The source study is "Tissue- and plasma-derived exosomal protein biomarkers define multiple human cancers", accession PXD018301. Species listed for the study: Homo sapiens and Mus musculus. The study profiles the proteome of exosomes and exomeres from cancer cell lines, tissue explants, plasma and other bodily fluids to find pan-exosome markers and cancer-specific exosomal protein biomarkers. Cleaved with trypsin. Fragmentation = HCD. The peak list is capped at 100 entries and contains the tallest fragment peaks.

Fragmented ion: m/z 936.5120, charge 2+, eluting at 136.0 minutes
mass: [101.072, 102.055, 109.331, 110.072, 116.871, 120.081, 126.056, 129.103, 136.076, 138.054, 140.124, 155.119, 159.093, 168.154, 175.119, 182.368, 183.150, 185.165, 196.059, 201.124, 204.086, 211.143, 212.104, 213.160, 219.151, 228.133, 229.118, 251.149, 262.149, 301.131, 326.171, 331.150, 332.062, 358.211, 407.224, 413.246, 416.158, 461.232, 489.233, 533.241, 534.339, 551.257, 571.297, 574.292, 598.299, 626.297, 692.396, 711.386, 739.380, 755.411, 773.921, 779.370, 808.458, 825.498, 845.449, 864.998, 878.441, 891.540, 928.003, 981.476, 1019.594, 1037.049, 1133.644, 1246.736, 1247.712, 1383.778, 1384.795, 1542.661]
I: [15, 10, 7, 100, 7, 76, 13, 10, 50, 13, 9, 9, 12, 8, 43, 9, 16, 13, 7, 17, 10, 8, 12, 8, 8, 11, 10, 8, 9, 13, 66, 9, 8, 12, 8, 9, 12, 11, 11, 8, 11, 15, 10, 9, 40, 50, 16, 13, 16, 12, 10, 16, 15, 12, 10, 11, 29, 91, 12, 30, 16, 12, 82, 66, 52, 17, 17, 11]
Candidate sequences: {"PLDYHLNQPFIFVLR": 0.75, "PLDYHLNQPFLFVLR": 0.20}
I/L variants: identical fragment masses.
Measured neutral mass: 1871.009 Da
Labelled peaks (first sequence): imm Q (101.072), imm H (110.072), imm F (120.081), imm Y (136.076), y1 (175.119), a2 (183.150), internal VL-CO (185.165), internal LD-CO (201.124), b2 (211.143), internal VL (213.160), internal LN (228.133), internal LD (229.118), internal HL (251.149), internal YH (301.131), b3 (326.171), internal PFI (358.211), internal DYH (416.158), b4 (489.233), y4 (534.339), a5 (598.299), b5 (626.297), y11^2 (692.396), b6 (739.380), y12^2 (773.921), y7 (891.540), p-NH3^2 (928.003), b8 (981.476), y8 (1019.594), y9 (1133.644), y10 (1246.736), y11 (1383.778)